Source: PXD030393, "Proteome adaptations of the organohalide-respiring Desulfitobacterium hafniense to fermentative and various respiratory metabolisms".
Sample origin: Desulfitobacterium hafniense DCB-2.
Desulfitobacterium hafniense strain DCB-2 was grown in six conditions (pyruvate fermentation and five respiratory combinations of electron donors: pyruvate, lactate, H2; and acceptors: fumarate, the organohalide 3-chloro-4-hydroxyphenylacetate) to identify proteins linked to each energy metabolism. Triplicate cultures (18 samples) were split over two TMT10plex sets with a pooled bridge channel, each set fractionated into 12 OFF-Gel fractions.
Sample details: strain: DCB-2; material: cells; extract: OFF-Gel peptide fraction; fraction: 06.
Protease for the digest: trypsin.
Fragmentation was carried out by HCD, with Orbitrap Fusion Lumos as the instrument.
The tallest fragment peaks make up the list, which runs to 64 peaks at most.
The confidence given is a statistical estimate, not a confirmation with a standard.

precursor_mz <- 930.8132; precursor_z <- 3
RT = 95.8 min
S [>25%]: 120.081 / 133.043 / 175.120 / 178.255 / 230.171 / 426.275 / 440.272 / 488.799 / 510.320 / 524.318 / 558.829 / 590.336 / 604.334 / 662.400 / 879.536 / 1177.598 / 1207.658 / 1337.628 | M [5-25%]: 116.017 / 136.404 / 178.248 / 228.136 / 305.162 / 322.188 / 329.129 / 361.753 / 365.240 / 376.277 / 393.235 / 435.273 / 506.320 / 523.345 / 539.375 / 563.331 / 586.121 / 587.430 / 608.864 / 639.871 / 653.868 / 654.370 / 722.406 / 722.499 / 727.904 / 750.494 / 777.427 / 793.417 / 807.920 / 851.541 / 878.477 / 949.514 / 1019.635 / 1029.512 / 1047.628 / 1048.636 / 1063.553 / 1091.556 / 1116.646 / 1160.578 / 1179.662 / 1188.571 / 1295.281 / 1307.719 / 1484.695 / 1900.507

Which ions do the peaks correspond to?
imm F 120.081, imm C(cam) 133.043, y1 175.120, internal VQ 228.136, intact tag 230.171, y2-NH3 305.162, y2 322.188, internal PAC[Carbamidomethyl] 329.129, y3 435.273, b3++ 440.272, b4++ 488.799, b5++ 524.318, y4 563.331, b1 587.430, b6++ 604.334, b7++ 653.868, b7++ 13C 654.370, y5 662.400, a2 722.499, b2 750.494, y6 777.427, a3 851.541, y7 878.477, b3 879.536, y8 949.514, a5 1019.635, b5 1047.628, b5 13C 1048.636, y9 1063.553, y10-NH3 1160.578, y10 1177.598, a6 1179.662, b6 1207.658, y11 1337.628, y12 1484.695

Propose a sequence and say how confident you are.
[TMT6plex]-K[TMT6plex]YEPAC[Carbamidomethyl]VFC[Carbamidomethyl]NNATDVQIFR (prob. 0.99)

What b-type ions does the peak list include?
b1, b2, b3, b4, b5, b6 and b7.

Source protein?
Transcriptional regulator, AbrB family (Dhaf_0065, B8FY29), residues 47 to 65.

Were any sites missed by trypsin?
The enzyme failed to cut after K1, giving a count of 1.

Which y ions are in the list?
y1, y2, y3, y4, y5, y6, y7, y8, y9, y10, y11 and y12.